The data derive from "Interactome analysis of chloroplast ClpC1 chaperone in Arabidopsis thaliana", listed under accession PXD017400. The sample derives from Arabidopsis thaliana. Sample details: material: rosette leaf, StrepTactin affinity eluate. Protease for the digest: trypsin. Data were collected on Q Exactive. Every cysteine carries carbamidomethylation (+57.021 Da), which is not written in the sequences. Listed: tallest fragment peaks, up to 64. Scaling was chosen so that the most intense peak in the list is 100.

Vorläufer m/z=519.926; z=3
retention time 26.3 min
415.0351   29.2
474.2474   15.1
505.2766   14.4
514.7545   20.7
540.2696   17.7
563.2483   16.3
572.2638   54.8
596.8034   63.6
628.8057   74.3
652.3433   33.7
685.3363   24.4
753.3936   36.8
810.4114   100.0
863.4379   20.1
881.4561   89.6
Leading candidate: STILDM(+15.99)AGTFSDKR
Confidence: 99%
Mods: oxidation on M6; Calculated mass: 1556.7505 Da; Intensity explained: 90%; Protein: (thale cress) hypothetical protein (At3g29240, A0A384KBC8); Protein positions: 182-195; Taxon: Arabidopsis thaliana; Precursor neutral mass: 1556.756 Da; Stretches of unproven order: S1-T2, S11-R14
Fragment ions: 505.2766 y4, 514.7545 y9²⁺, 563.2483 y10-H2O²⁺, 572.2638 y10²⁺, 596.8034 y11-CH4SO²⁺, 628.8057 y11²⁺, 652.3433 y5, 685.3363 y12²⁺, 753.3936 y6, 810.4114 y7, 863.4379 y8-H2O, 881.4561 y8